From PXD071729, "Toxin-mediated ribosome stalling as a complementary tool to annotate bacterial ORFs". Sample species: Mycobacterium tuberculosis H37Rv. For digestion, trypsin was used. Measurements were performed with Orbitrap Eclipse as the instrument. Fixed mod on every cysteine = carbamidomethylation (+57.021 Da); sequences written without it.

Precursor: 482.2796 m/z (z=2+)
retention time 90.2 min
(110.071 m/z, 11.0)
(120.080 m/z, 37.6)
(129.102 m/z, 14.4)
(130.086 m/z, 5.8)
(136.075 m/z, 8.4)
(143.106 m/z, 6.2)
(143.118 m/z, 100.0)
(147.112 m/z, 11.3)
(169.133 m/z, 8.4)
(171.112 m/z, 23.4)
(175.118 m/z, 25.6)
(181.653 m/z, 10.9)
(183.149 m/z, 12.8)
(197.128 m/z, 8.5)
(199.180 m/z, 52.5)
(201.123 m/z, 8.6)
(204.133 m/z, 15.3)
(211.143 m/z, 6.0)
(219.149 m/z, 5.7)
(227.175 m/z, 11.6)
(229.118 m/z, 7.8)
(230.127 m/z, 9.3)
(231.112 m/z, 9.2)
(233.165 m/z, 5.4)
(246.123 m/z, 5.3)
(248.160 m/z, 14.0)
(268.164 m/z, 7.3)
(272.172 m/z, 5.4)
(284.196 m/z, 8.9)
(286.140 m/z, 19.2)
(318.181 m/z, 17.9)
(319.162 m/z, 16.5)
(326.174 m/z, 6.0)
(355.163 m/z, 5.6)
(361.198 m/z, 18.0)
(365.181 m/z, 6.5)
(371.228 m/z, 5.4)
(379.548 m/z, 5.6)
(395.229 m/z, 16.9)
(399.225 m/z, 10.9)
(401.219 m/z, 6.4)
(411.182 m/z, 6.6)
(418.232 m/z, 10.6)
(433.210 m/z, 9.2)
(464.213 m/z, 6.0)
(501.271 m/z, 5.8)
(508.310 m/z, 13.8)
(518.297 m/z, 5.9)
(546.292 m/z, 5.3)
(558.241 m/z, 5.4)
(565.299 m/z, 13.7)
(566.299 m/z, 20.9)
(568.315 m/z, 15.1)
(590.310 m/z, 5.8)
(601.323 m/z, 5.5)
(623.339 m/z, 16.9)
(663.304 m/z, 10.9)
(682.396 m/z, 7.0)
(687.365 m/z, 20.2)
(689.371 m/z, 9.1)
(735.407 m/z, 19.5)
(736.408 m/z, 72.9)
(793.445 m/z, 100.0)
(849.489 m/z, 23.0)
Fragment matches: 143.118 -> a2 | 793.445 -> y7 | 120.080 -> immonium F | 171.112 -> b2 | 286.140 -> internal GLD | 395.229 -> y3 | 623.339 -> y5 | 129.102 -> y1-H2O | 248.160 -> y2 | 508.310 -> y4 | 147.112 -> y1 | 399.225 -> internal GLDL | 130.086 -> y1-NH3
Candidate: AVGLDLFTK (0.99)
Mods: none
Calculated mass: 962.5437 Da
Error: +1.0 ppm
Matched intensity: 38%
Bond coverage: 6 of 8
Protein match: Putative S-adenosyl-L-methionine-dependent methyltransferase Rv1729c (Rv1729c, P9WFH9)
Position in protein: 48-56
Precursor neutral mass: 962.545 Da
Likely co-fragmented peptide: ILGIFVDGK (2+), giving 204.133 -> y2 | 227.175 -> b2 | 284.196 -> b3 | 319.162 -> y3 | 418.232 -> y4 | 565.299 -> y5 | 735.407 -> y7